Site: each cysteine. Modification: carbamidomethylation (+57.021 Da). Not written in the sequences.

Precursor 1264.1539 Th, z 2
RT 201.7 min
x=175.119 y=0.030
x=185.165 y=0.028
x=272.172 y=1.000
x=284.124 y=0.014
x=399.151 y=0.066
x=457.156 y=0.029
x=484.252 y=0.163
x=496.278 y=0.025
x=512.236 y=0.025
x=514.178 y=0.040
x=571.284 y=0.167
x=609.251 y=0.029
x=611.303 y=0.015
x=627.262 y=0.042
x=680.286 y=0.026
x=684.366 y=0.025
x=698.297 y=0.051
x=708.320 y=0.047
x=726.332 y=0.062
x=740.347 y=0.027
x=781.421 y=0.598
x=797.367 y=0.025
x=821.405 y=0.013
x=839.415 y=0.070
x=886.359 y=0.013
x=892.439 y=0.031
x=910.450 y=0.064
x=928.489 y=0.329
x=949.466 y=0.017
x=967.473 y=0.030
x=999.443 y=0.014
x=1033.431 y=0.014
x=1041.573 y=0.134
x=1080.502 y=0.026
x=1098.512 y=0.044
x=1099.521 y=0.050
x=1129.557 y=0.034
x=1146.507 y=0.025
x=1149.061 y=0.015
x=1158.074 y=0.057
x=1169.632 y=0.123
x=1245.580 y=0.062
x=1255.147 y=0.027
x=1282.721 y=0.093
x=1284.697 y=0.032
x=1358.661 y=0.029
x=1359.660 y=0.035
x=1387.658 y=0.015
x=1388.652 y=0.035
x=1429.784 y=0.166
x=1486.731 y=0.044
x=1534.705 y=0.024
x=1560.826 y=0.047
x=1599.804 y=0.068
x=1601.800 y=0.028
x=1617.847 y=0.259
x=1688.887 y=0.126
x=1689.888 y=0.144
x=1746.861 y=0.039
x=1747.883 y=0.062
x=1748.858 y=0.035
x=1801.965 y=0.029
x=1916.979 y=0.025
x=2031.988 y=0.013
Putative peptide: VLGPEDDLAGMFLQIFPLSPDPR
Confidence: very strong
Also possible: none
Modifications: none
Molecular formula: C116H179N27O34S
Mass error: +4.1 ppm
Order taken from the database: V1-L2, P4-E5, P20-D21
Peak assignments: 175.119 = y1 | 185.165 = a2 | 272.172 = y2 | 284.124 = internal-GPE | 399.151 = internal-GPED | 457.156 = internal-PEDD | 484.252 = y4 | 496.278 = b5 | 571.284 = y5 | 611.303 = b6 | 684.366 = y6 | 708.320 = b7-H2O | 726.332 = b7 | 781.421 = y7 | 821.405 = b8-H2O | 839.415 = b8 | 892.439 = b9-H2O | 910.450 = b9 | 928.489 = y8 | 949.466 = b10-H2O | 967.473 = b10 | 1041.573 = y9 | 1080.502 = b11-H2O | 1098.512 = b11 | 1099.521 = b11 isotope | 1129.557 = y20++ | 1149.061 = y21-H2O++ | 1158.074 = y21++ | 1169.632 = y10 | 1245.580 = b12 | 1255.147 = parent-H2O++ | 1282.721 = y11 | 1358.661 = b13 | 1359.660 = b13 isotope | 1429.784 = y12 | 1486.731 = b14 | 1560.826 = y13 | 1599.804 = b15 | 1617.847 = y14 | 1688.887 = y15 | 1689.888 = y15 isotope | 1746.861 = b16 | 1801.965 = y16 | 1916.979 = y17

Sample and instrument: Source organism: Homo sapiens. Experimental condition: material: cells; strain: 143B.TK- and its rho0 derivative (mixed); method: SILAC labelling, Q Exactive; silac mix: rho0 cells versus parental 143B.TK- cells. Enzyme used for proteolysis: trypsin. Fragmentation mode: HCD.